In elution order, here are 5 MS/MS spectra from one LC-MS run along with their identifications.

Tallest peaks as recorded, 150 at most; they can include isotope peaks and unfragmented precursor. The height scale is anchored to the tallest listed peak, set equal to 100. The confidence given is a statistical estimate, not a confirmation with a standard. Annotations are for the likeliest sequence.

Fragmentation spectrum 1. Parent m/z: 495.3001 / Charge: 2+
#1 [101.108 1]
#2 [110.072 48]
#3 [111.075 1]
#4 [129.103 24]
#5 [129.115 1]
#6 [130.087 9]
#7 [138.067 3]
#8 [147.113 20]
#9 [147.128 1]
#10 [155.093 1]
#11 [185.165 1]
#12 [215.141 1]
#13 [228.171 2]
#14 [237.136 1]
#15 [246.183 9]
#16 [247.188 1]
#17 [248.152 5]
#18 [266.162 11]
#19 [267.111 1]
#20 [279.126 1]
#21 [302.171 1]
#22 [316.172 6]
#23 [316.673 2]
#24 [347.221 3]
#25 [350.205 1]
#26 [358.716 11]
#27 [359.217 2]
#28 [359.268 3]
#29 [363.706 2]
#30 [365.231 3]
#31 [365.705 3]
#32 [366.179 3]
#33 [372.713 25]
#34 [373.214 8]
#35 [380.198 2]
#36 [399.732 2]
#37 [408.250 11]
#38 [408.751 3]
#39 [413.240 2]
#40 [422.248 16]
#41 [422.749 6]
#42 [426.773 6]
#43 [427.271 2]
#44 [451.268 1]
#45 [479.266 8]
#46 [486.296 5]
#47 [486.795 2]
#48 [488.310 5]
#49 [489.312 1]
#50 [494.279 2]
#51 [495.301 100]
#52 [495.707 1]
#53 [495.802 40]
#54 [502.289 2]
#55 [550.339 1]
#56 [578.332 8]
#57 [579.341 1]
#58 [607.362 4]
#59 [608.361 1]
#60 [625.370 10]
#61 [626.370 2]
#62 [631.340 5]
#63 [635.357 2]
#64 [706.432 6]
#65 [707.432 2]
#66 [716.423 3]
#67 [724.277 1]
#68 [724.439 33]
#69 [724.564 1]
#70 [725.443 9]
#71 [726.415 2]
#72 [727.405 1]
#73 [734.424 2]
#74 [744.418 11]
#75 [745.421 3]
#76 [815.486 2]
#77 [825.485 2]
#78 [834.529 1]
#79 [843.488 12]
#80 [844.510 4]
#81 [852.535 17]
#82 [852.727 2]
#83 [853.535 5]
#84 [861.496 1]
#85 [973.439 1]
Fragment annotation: 147.113 (y1 +K), 246.183 (y2 +V), 359.268 (y3 +L), 488.310 (y4 +E), 625.370 (y5 +H), 724.439 (y6 +V), 852.535 (y7 +K), 426.773 (y7(2+)), 266.162 (b2 +HK), 365.231 (b3 +V), 502.289 (b4 +H), 631.340 (b5 +E), 316.172 (b5(2+)), 744.418 (b6 +L), 372.713 (b6(2+)), 843.488 (b7 +V), 422.248 (b7(2+)), 129.103 (y1-18), 130.087 (y1-17), 228.171 (y2-18), 607.362 (y5-18), 706.432 (y6-18), 834.529 (y7-18), 248.152 (b2-18), 347.221 (b3-18), 726.415 (b6-18), 363.706 (b6-18(2+)), 825.485 (b7-18), 413.240 (b7-18(2+)), 716.423 (a6), 486.296 (precursor-18(2+)), 495.301 (precursor(2+)), 237.136 (VH internal), 267.111 (HE internal), 366.179 (VHE internal), 380.198 (HEL internal), 479.266 (VHEL internal), 101.108 (Imm-K), 110.072 (Imm-H), 111.075 (Imm-H M+1), 247.188 (y2 M+1), 316.673 (b5(2+) M+1), 373.214 (b6(2+) M+1), 422.749 (b7(2+) M+1), 427.271 (y7(2+) M+1), 486.795 (precursor-18(2+) M+1), 489.312 (y4 M+1), 495.802 (precursor(2+) M+1), 608.361 (y5-18 M+1), 626.370 (y5 M+1), 707.432 (y6-18 M+1), 725.443 (y6 M+1), 745.421 (b6 M+1), 853.535 (y7 M+1)
Proposed sequence: HKVHELVK
P(correct): 0.99
Next best: none

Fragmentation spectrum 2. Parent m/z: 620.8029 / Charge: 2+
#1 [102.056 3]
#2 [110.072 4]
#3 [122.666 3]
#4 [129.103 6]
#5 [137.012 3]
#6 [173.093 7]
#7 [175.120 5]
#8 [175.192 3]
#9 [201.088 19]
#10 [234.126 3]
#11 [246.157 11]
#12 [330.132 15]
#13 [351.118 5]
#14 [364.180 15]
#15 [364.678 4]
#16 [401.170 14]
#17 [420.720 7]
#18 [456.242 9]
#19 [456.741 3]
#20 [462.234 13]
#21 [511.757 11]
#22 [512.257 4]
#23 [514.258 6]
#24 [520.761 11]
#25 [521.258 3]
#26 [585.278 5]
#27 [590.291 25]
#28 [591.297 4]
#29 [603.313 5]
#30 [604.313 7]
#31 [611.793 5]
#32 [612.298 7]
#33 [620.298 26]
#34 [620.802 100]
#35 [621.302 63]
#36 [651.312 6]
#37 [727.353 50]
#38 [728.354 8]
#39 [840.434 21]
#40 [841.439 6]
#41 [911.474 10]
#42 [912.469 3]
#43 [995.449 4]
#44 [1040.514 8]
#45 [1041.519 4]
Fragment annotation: 175.120 (y1 +R), 246.157 (y2 +A), 462.234 (y4 +SE), 590.291 (y5 +Q), 727.353 (y6 +H), 364.180 (y6(2+)), 840.434 (y7 +L), 420.720 (y7(2+)), 911.474 (y8 +A), 456.242 (y8(2+)), 1040.514 (y9 +E), 520.761 (y9(2+)), 585.278 (y10(2+) +E), 201.088 (b2 +AE), 330.132 (b3 +E), 401.170 (b4 +A), 514.258 (b5 +L), 651.312 (b6 +H), 995.449 (b9 +QSE), 511.757 (y9-18(2+)), 173.093 (a2), 611.793 (precursor-18(2+)), 620.802 (precursor(2+)), 102.056 (Imm-E), 110.072 (Imm-H), 364.678 (y6(2+) M+1), 456.741 (y8(2+) M+1), 512.257 (y9-18(2+) M+1), 521.258 (y9(2+) M+1), 591.297 (y5 M+1), 621.302 (precursor(2+) M+1), 728.354 (y6 M+1), 841.439 (y7 M+1), 1041.519 (y9 M+1)
Proposed sequence: AEEALHQSEAR
P(correct): 0.99
Next best: none

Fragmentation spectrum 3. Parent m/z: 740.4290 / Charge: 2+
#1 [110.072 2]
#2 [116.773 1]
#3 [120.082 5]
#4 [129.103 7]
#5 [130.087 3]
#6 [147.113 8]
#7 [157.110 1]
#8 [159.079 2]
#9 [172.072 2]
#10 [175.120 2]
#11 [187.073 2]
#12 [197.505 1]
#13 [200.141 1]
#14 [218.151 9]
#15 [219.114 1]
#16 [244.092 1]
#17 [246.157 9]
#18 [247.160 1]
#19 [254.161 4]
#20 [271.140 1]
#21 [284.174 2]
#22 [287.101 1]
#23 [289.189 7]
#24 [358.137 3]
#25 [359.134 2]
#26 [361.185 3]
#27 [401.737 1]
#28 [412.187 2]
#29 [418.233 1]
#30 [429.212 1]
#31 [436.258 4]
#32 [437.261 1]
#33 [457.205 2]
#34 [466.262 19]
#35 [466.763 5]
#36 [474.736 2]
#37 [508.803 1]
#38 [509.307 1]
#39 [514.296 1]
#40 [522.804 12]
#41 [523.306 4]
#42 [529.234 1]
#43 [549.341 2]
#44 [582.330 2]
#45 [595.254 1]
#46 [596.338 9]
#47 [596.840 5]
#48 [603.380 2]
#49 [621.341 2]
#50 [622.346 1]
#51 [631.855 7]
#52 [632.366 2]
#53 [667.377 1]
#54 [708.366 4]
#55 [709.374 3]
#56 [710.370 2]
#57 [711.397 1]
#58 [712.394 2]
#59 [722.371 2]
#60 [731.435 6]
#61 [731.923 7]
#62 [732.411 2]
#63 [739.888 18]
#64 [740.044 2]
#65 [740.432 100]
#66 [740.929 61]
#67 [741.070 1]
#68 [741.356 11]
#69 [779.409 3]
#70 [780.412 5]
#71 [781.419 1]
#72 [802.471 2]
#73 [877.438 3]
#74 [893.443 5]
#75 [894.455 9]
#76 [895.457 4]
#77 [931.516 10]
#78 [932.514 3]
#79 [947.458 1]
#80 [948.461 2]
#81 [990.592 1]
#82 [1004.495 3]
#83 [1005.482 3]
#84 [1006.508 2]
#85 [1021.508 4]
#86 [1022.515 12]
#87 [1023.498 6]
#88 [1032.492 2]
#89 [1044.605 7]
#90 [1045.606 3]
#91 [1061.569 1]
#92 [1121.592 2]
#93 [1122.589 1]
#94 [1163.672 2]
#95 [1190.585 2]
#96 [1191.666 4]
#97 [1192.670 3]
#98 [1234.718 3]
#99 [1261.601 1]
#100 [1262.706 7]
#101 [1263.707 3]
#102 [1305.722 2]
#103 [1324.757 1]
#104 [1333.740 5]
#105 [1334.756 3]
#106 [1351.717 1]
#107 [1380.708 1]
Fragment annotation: 147.113 (y1 +K), 218.151 (y2 +A), 289.189 (y3 +A), 436.258 (y4 +F), 549.341 (y5 +I), 254.161 (b2 +RP), 603.380 (b5 +HVL), 802.471 (b7 +AQ), 401.737 (b7(2+)), 931.516 (b8 +E), 466.262 (b8(2+)), 1044.605 (b9 +I), 522.804 (b9(2+)), 1191.666 (b10 +F), 596.338 (b10(2+)), 1262.706 (b11 +A), 631.855 (b11(2+)), 1333.740 (b12 +A), 667.377 (b12(2+)), 129.103 (y1-18), 130.087 (y1-17), 200.141 (y2-18), 514.296 (b9-17(2+)), 1163.672 (a10), 1234.718 (a11), 740.432 (precursor(2+)), 219.114 (FA internal), 110.072 (Imm-H), 120.082 (Imm-F), 437.261 (y4 M+1), 466.763 (b8(2+) M+1), 523.306 (b9(2+) M+1), 596.840 (b10(2+) M+1), 740.929 (precursor(2+) M+1), 932.514 (b8 M+1), 1045.606 (b9 M+1), 1192.670 (b10 M+1), 1263.707 (b11 M+1)
Proposed sequence: RPHVLAQEIFAAK
P(correct): 0.98
Next best: none
Apparently also in the isolation window: ADGNVQNASFIDAR, charge 2, m/z 739.36; its peaks: 175.120 (y1), 187.073 (b2), 244.092 (b3), 246.157 (y2), 358.137 (b4), 361.185 (y3), 457.205 (b5), 621.341 (y5), 708.366 (y6), 779.409 (y7), 1021.508 (y9)

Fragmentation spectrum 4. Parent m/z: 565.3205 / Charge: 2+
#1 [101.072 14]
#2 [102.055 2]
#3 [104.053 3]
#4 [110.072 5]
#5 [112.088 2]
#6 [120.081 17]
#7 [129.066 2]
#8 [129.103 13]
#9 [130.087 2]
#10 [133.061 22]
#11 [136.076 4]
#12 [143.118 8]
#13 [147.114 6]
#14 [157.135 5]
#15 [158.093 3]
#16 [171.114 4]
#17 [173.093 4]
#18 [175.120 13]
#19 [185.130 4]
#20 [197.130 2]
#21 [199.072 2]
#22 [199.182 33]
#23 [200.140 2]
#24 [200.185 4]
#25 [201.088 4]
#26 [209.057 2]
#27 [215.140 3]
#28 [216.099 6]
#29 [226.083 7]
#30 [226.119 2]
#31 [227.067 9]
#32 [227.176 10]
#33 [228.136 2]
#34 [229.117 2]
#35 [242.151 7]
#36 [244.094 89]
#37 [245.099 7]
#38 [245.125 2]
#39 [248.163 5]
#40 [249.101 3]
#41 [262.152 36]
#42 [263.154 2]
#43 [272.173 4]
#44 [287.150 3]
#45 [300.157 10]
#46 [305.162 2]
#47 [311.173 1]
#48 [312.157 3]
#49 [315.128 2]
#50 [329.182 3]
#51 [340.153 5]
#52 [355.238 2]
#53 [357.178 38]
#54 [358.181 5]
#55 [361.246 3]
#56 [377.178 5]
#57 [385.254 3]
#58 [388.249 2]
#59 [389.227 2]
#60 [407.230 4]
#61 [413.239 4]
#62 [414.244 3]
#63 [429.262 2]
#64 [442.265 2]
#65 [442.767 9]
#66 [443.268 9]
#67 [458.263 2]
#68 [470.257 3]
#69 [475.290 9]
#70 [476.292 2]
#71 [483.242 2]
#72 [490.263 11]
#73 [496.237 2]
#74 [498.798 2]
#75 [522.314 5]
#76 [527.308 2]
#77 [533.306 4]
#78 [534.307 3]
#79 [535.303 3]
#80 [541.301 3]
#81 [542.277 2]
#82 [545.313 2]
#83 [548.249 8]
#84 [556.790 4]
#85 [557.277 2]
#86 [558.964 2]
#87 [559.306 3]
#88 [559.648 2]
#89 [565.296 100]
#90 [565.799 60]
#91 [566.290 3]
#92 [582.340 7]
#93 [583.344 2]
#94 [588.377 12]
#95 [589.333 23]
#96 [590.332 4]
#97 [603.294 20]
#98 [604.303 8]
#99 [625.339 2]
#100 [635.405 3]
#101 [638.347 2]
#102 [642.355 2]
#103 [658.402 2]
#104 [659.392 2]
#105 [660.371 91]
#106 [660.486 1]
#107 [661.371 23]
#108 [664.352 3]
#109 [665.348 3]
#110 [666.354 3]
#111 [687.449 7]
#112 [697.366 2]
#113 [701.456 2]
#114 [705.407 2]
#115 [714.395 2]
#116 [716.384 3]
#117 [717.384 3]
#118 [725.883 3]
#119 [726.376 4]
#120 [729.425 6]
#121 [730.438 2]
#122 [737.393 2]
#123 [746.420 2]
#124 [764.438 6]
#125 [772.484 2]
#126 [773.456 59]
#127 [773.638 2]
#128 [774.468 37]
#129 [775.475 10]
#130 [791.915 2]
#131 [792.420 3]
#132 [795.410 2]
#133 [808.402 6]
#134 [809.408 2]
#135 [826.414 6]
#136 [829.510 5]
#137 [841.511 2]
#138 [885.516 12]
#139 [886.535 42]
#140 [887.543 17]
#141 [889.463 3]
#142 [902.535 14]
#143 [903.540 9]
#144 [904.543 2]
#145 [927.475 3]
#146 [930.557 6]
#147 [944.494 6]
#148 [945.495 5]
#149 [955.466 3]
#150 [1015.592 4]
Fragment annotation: 175.120 (y1 +R), 262.152 (y2 +S), 377.178 (y3 +D), 490.263 (y4 +I), 589.333 (y5 +V), 660.371 (y6 +A), 773.456 (y7 +I), 886.535 (y8 +L), 244.094 (b2 +DQ), 357.178 (b3 +L), 541.301 (b5 +IA), 158.093 (y1-17), 245.125 (y2-17), 642.355 (y6-18), 498.798 (y9-18(2+)), 226.083 (b2-18), 227.067 (b2-17), 340.153 (b3-17), 216.099 (a2), 329.182 (a3), 143.118 (AV-28 internal), 157.135 (IA-28 internal), 171.114 (AV internal), 185.130 (IA internal), 229.117 (ID internal), 242.151 (QL internal), 101.072 (Imm-Q), 112.088 (Imm-R-17), 245.099 (b2 M+1), 263.154 (y2 M+1), 358.181 (b3 M+1), 590.332 (y5 M+1), 661.371 (y6 M+1), 887.543 (y8 M+1)
Proposed sequence: DQLIAVIDSR
P(correct): 0.99
Next best: none
Apparently also in the isolation window: LLQSVINLTK, charge 2, m/z 564.86; its peaks: 147.114 (y1), 227.176 (b2), 248.163 (y2), 355.238 (b3), 361.246 (y3), 442.265 (b4), 475.290 (y4), 588.377 (y5), 902.535 (y8)

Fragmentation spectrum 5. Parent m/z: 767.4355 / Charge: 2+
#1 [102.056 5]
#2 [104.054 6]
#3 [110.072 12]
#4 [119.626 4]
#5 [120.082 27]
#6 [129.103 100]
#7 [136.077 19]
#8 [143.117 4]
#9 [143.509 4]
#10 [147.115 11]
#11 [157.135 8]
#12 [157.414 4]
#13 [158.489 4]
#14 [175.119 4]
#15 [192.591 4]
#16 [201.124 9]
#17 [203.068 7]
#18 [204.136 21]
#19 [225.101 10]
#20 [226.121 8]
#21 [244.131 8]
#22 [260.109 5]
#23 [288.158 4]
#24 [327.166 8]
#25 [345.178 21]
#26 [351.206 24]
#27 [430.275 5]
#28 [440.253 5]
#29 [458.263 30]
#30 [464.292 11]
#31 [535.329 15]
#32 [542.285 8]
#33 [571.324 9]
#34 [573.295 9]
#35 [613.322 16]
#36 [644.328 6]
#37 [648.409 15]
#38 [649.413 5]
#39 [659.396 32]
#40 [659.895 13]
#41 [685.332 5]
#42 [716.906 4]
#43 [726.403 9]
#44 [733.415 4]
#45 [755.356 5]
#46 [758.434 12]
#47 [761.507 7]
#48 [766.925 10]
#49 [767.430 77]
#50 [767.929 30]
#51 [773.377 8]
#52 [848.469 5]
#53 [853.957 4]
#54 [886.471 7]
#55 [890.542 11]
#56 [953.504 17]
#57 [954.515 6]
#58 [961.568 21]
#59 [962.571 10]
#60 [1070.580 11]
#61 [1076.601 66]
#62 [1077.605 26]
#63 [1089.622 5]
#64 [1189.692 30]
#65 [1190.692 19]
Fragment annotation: 147.115 (y1 +K), 204.136 (y2 +G), 351.206 (y3 +F), 464.292 (y4 +L), 535.329 (y5 +A), 648.409 (y6 +L), 761.507 (y7 +I), 890.542 (y8 +E), 961.568 (y9 +A), 1076.601 (y10 +D), 1189.692 (y11 +I), 659.396 (y12(2+) +K), 716.906 (y13(2+) +D), 345.178 (b3 +TDK), 458.263 (b4 +I), 573.295 (b5 +D), 644.328 (b6 +A), 773.377 (b7 +E), 886.471 (b8 +I), 1070.580 (b10 +LA), 129.103 (y1-18), 327.166 (b3-18), 440.253 (b4-18), 755.356 (b7-18), 758.434 (precursor-18(2+)), 767.430 (precursor(2+)), 244.131 (DK internal), 102.056 (Imm-E), 120.082 (Imm-F), 649.413 (y6 M+1), 659.895 (y12(2+) M+1), 767.929 (precursor(2+) M+1), 962.571 (y9 M+1), 1077.605 (y10 M+1), 1190.692 (y11 M+1)
Proposed sequence: TDKIDAEILALFGK
P(correct): 0.99
Next best: none

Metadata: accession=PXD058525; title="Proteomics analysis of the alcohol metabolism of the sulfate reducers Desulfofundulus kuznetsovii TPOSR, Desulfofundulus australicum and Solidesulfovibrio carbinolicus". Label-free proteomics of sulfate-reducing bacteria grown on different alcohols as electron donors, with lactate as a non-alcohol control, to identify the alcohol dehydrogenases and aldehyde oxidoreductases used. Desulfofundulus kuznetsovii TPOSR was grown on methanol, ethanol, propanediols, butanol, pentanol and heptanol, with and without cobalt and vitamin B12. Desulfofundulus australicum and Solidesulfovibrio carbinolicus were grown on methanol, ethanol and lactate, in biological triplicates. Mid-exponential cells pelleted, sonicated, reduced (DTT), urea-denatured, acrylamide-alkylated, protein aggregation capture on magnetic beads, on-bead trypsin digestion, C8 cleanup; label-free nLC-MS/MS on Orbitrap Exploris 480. Conditions of this sample: material: cells; genotype: wild type; treatment: electron donor: methanol; dose: 20 mM; medium: sulfate basal medium with cobalt and vitamin B12; time: mid-exponential phase. The protease here was trypsin. Fragmentation was carried out by HCD, with Orbitrap Exploris 480 as the instrument.